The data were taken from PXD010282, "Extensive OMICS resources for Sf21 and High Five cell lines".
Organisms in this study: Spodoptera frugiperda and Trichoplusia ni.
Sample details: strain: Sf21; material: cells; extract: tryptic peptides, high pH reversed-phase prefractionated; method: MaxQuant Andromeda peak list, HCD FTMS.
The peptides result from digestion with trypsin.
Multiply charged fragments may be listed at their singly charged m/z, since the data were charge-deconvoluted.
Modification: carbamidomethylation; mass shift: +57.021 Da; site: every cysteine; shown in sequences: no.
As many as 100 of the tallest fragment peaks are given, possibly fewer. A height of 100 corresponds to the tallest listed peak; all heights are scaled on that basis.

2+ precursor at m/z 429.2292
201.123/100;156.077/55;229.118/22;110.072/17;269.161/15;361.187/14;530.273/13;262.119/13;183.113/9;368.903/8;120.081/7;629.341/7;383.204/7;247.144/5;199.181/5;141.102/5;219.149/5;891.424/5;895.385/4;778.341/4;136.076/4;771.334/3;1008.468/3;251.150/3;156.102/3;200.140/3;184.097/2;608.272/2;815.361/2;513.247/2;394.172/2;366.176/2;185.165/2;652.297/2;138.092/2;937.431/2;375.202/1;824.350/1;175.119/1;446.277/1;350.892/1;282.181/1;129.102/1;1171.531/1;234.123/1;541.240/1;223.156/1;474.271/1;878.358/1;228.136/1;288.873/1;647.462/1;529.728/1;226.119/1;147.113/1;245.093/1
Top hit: DLVFNLH [confident]
Mods: none
Monoisotopic mass: 856.4443 Da
Mass error: -0.5 ppm
Share of listed intensity explained: 77%
Bonds covered: 5 of 6
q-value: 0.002
Measured neutral mass: 856.444 Da
Specificity: one end was not made by the enzyme
Stretches of unproven order: D1-L2
Identified fragments:
- immonium H, 110.072
- immonium F, 120.081
- y1, 156.077
- int. NL-CO, 200.140
- a2, 201.123
- int. VF-CO, 219.149
- int. NL, 228.136
- b2, 229.118
- int. FN-CO, 234.123
- int. VF, 247.144
- y2-H2O, 251.150
- int. FN, 262.119
- y2, 269.161
- int. VFN, 361.187
- y3-NH3, 366.176
- int. FNL, 375.202
- y3, 383.204
- int. LVFN, 474.271
- y4-NH3, 513.247
- y4, 530.273
- y5, 629.341